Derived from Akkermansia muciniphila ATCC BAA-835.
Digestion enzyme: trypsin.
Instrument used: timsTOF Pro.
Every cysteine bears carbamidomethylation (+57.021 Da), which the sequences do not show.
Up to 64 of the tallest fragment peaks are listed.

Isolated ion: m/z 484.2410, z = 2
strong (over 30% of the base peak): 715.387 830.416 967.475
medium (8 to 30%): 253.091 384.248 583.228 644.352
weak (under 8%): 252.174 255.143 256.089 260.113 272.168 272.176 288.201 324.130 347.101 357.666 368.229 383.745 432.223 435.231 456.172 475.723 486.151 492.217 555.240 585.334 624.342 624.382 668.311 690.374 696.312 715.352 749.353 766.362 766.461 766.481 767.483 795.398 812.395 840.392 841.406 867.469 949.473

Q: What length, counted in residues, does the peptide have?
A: Length: 8 residues.

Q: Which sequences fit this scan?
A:
- HDACVLPR	near certain

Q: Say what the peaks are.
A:
* 253.09 = b2
* 255.14 = y2-NH3
* 272.18 = y2
* 324.13 = b3
* 347.10 = int. DAC
* 368.23 = y3-NH3
* 475.72 = precursor-NH3^2
* 583.23 = b5
* 644.35 = y5
* 668.31 = a6
* 696.31 = b6
* 715.39 = y6
* 812.40 = y7-H2O
* 830.42 = y7
* 967.48 = precursor

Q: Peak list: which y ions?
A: y2, y5, y6 and y7.